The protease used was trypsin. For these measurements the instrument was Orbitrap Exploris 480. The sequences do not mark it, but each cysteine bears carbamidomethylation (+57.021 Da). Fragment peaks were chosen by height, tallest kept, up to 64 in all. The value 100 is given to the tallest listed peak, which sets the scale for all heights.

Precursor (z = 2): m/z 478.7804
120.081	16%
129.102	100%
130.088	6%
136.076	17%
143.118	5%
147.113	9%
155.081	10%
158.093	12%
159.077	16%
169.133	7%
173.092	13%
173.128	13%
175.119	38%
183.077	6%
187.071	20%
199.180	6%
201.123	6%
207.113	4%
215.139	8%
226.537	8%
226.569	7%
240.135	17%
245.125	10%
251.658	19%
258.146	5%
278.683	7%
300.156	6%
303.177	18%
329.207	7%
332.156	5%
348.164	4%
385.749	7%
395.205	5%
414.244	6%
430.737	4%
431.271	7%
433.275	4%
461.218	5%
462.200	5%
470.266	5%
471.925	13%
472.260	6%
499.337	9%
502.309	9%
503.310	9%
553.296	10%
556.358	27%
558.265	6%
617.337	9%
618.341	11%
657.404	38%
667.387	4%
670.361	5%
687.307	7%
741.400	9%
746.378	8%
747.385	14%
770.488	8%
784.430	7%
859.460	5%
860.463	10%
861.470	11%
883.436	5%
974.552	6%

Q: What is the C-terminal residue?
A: Arginine (R)

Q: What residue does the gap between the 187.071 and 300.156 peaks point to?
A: That is a gap of 113.085, so it matches leucine or isoleucine (L/I) (residue mass 113.084).

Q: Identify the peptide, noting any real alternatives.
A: DALTGPVKR
Conf.: confident

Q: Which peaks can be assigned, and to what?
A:
* 158.09 = y1-NH3
* 159.08 = a2
* 175.12 = y1
* 187.07 = b2
* 278.68 = y5++
* 300.16 = b3
* 329.21 = y6++
* 385.75 = y7++
* 470.27 = prec-NH3++
* 499.34 = y4
* 556.36 = y5
* 657.40 = y6
* 770.49 = y7
Probably co-isolated: EAEKIIEDAKQR (3+), giving y2 303.18, y3 431.27, y4 502.31, y5 617.34, y6 746.38, y7 859.46